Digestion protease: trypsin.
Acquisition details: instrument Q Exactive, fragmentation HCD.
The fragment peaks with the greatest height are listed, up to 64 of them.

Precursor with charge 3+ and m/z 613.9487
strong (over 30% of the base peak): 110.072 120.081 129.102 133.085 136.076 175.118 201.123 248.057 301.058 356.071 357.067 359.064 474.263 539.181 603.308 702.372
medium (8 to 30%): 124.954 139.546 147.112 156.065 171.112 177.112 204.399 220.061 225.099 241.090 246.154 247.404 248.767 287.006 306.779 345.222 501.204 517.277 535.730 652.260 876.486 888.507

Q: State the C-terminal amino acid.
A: That is arginine (R).

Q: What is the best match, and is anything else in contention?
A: FDM[Oxidation]EIEEDLVEEVAR (99%)

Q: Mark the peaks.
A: 175.118 [y1+]; 246.154 [y2+]; 345.222 [y3+]; 474.263 [y4+]; 603.308 [y5+]; 702.372 [y6+]; 539.181 [b4+]; 652.260 [b5+]; 120.081 [F immonium]

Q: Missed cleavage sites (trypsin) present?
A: No missed cleavages.